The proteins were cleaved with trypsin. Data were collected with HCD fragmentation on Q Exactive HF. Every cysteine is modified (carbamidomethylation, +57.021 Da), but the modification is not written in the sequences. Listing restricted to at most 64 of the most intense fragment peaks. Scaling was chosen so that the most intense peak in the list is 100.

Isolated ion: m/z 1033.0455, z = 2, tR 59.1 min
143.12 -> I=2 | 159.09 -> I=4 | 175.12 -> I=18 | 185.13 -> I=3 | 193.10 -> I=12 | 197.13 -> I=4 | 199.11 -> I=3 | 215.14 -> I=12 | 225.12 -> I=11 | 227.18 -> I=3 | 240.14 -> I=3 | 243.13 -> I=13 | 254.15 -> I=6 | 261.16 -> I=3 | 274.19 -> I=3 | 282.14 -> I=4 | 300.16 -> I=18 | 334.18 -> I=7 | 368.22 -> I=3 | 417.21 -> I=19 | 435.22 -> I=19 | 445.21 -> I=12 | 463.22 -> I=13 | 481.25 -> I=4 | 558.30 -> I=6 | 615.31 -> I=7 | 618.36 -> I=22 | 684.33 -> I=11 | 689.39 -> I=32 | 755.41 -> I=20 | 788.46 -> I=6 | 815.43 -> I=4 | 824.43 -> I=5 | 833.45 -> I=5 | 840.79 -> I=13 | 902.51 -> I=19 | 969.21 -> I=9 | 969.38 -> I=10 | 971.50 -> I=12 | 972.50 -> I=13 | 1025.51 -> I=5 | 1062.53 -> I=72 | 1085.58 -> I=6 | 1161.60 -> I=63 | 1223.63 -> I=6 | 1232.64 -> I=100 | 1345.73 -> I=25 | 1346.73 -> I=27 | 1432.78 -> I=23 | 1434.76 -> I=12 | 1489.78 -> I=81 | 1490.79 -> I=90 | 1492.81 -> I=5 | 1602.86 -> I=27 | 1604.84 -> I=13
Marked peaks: y1 = 175.12, y2 = 274.19, y6 = 618.36, y7 = 689.39, y8 = 788.46, y9 = 902.51, y10 = 1062.53, y11 = 1161.60, y12 = 1232.64, y13 = 1345.73, y15 = 1489.78, y16 = 1602.86, b2 = 243.13, b3 = 300.16, b4 = 463.22, b2-H2O = 225.12, b3-H2O = 282.14, b4-H2O = 445.21, b5-H2O = 558.30, b8-H2O = 815.43, a2 = 215.14, a4 = 435.22, int. LA = 185.13, int. LGY = 334.18, y13 isotope = 1346.73, y15 isotope = 1490.79
Proposed peptide: ELGYLGSLAVCNVAGSSLVR
Confidence: almost certain
Competing matches: none
Modifications: only the fixed ones; Chemical formula: C89H149N25O29S; Mass error: +4.4 ppm; Backbone bonds with an ion: 14 of 19; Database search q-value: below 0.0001; Neutral mass: 2064.076 Da; Stretches of unproven order: E1-L2, G6-S7, G15-L18